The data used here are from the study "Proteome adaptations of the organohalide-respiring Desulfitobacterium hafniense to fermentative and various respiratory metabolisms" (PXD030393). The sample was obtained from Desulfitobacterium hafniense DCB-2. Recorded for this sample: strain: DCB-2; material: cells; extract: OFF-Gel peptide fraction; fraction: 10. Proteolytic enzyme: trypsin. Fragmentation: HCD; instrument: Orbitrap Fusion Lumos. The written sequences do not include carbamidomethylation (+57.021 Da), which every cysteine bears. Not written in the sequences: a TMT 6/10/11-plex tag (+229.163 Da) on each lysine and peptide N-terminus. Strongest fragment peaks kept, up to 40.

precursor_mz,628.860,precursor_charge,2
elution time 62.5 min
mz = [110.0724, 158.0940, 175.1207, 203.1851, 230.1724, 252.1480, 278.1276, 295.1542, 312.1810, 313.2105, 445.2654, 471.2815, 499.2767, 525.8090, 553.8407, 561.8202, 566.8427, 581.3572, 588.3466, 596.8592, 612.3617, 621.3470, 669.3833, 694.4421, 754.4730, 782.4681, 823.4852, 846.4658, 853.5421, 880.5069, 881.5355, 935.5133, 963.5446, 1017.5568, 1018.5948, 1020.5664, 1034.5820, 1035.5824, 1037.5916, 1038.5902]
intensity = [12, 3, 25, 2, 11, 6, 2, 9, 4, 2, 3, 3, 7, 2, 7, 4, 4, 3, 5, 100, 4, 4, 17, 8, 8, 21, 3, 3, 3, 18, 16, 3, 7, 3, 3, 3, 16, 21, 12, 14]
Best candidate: M(ox)GELGLVHR
Estimated probability: 99%
Modified residues: oxidation on M1 | Chemical formula: C51[13C]4H94N15[15N]O15S | Share of listed intensity explained: 66% | Cleavages seen: 7 of 8 | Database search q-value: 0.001 | Protein: Threonine--tRNA ligase (thrS, B8FZH0) | Location: 355-363 | Protein's organism: Desulfitobacterium hafniense | Precursor neutral mass: 1255.705 Da
Peak labels:
ion	m/z
precursor-64^2+	596.8592
y1	175.1207
b6-64	782.4681
y8	880.5069
b5-64	669.3833
b7-64	881.5355
imm(H)	110.0724
tag ion	230.1724
y2-17	295.1542
y6	694.4421
b3-64	499.2767
y2	312.1810
b4-64	612.3617
y5	581.3572
y1-17	158.0940
b8-64	1018.5948
y7	823.4852
b6	846.4658